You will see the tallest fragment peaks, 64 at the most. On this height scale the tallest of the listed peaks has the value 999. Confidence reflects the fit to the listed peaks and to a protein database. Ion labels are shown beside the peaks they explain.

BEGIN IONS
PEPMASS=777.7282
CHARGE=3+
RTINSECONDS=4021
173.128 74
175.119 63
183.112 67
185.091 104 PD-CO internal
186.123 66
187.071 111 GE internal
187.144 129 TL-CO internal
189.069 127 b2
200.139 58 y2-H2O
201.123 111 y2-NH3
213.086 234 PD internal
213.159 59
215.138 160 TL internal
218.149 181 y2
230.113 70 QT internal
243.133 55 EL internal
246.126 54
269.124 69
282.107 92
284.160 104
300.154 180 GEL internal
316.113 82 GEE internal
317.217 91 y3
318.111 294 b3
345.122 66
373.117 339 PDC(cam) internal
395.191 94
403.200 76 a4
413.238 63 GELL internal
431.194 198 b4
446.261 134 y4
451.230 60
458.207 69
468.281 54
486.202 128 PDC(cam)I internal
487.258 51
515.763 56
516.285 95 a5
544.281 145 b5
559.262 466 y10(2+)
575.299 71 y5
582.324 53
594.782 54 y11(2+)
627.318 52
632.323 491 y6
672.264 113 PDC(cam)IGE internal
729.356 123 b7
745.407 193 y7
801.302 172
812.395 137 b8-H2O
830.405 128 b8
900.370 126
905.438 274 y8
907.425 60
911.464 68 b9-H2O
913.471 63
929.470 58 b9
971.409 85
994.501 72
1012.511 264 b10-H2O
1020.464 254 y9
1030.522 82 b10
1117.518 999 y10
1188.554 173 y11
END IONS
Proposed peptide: MGELLGQTVTLAPDC(cam)IGEEVAK - fairly high
Mods: carbamidomethylation on C15; Formula: C99H167N25O35S2; Precursor error: +5.6 ppm; Cleavages seen: 18 of 21; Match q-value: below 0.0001; Precursor neutral mass: 2330.163 Da

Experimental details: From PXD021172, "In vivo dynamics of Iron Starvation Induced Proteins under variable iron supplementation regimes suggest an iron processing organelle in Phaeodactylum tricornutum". Sample species: Phaeodactylum tricornutum. The study follows the in vivo localisation of fluorescently tagged iron starvation induced proteins in the diatom Phaeodactylum tricornutum under different iron sources and iron status. A global proteomic analysis compared iron-deficient cells with iron-deficient cells exposed to the siderophore-analogue gallium-desferrichrome (Ga(III)-DFCH) to identify cellular responses to siderophores. Sample details: material: cells. Proteins were proteolysed with trypsin. The spectra were recorded on Q Exactive Plus.